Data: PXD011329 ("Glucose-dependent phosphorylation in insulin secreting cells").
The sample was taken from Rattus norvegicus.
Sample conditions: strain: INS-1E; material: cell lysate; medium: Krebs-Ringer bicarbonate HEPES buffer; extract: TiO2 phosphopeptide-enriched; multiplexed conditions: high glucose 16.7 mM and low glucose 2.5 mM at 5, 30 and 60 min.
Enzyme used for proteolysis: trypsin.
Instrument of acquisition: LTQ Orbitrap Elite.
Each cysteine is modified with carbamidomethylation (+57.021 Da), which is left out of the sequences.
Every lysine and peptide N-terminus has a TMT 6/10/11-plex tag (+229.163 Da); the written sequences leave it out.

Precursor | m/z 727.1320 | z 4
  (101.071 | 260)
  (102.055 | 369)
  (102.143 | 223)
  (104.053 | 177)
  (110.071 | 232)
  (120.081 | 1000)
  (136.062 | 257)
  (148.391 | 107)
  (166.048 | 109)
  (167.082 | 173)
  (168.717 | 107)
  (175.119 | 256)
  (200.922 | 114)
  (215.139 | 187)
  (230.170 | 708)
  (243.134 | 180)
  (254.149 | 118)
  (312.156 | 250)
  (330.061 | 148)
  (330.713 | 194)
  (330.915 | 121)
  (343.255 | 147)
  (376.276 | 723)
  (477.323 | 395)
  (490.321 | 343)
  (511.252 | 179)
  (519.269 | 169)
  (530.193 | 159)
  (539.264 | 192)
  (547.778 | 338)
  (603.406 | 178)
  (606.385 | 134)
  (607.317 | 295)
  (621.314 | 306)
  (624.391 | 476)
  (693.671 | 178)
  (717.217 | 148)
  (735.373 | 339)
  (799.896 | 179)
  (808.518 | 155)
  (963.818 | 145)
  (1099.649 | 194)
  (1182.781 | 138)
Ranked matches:
1) LHDVNNDGFLDEQELEALFTK, 99%
Mods: only the fixed ones | Calculated monoisotopic mass: 2904.4911 Da | Error: +2.7 ppm | Share of listed intensity explained: 60% | Cleavages seen: 10 of 20 | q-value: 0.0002 | Taxon: Rattus norvegicus | Order taken from the database: H2-D7, L10-D11, Q13-E16, A17-L18
Interpreted peaks: {"imm. Q": 101.071, "imm. E": 102.055, "imm. H": 110.071, "imm. F": 120.081, "EL-CO internal": 215.139, "tag ion": 230.170, "EL internal": 243.134, "b1": 343.255, "y1": 376.276, "y2": 477.323, "b7 2+": 519.269, "b8-NH3 2+": 539.264, "b8 2+": 547.778, "y3-H2O": 606.385, "b9 2+": 621.314, "y3": 624.391, "b11 2+": 735.373, "b12 2+": 799.896, "y5": 808.518}